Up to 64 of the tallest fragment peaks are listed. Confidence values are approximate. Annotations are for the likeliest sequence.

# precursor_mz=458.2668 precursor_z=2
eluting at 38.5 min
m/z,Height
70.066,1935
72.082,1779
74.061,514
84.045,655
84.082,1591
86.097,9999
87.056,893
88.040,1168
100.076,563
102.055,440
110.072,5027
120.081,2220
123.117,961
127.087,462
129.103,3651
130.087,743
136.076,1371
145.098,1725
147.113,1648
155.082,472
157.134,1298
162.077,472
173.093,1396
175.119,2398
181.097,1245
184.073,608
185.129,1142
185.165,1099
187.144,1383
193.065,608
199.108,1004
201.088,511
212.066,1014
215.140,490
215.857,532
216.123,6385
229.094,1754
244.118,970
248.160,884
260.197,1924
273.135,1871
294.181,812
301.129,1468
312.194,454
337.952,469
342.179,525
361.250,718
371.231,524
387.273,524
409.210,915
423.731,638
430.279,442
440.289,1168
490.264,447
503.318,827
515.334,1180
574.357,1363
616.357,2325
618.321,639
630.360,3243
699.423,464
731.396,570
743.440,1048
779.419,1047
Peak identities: imm. T at 74.06, imm. K-NH3 at 84.08, imm. L/I at 86.10, a(1) at 87.06, y(1)-H2O at 129.10, y(1)-NH3 at 130.09, y(1) at 147.11, b(2)-NH3 at 212.07, b(2) at 229.09, y(2) at 248.16, b(3) at 342.18, y(3) at 361.25, y(5) at 503.32, y(6) at 574.36
Match: NNLAAALTK (prob. 99%)
Share of listed intensity explained: 29%; Bonds covered: 6 of 8; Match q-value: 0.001; Source protein: Hsp70-Hsp90 organising protein (Esi_0172_0055, D7FMZ5); Location: 449-457; Organism: Ectocarpus siliculosus; Precursor neutral mass: 914.519 Da; Residues whose order the peaks leave open: none

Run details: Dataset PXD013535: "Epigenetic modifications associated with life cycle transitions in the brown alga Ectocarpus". This sample is of Ectocarpus siliculosus origin. The sample: strain: Ec32; material: histones from isolated nuclei; extract: acid-extracted histones, SDS-PAGE gel band, protease digest. Enzyme: trypsin. The spectra come from Q Exactive HF-X, and fragmentation was by HCD.